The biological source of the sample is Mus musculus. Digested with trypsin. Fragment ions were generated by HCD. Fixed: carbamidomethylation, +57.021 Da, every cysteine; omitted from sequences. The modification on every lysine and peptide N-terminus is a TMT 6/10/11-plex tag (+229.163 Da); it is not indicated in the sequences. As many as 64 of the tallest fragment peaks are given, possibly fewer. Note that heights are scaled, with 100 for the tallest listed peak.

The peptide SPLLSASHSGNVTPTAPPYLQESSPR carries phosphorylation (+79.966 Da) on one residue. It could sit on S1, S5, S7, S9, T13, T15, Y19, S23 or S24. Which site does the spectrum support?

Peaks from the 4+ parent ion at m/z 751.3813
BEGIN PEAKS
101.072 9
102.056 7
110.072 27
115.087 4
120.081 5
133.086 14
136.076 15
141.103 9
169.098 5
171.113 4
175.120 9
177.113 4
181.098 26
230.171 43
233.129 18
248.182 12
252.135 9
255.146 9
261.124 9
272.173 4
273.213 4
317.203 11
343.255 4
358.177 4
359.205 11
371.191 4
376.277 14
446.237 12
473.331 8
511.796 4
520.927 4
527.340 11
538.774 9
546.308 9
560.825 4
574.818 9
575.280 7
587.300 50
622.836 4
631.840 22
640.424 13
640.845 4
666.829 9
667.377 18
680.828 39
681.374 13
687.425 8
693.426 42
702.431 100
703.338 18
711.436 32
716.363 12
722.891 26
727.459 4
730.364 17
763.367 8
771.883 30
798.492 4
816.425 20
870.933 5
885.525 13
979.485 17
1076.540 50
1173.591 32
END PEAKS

Placement on S9 fits b8++ at 511.796 and b7 at 885.525; placement on S7 does not. Agreement with b5 at 727.459, b6 at 798.492 and b7 at 885.525 is found for S9 but not for S5. The fragment evidence, b11++ at 680.828 and b12++ at 730.364, agrees with S9 but not with T13. Site = S9; peptide = SPLLSASHS[Phospho]GNVTPTAPPYLQESSPR.

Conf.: 0.95
Identified fragments: imm Q = 101.07; imm E = 102.06; imm H = 110.07; imm Y = 136.08; AP-CO internal = 141.10; AP internal = 169.10; y1 = 175.12; intact tag = 230.17; PY-CO internal = 233.13; y2-NH3 = 255.15; PY internal = 261.12; y2 = 272.17; b1 = 317.20; PPY internal = 358.18; y3 = 359.21; LQE internal = 371.19; y4 = 446.24; b8++ = 511.80; b3 = 527.34; y9++ = 538.77; b9-H3PO4++ = 546.31; b10-H3PO4++ = 574.82; y5 = 575.28; y10++ = 587.30; b11-H3PO4++ = 631.84; b4 = 640.42; b11++ = 680.83; b12-H3PO4++ = 681.37; y6 = 703.34; b5 = 727.46; b12++ = 730.36; b13-H2O++ = 771.88; b6 = 798.49; y7 = 816.43; b15-H2O++ = 870.93; b7 = 885.53; y8 = 979.49; y9 = 1076.54; y10 = 1173.59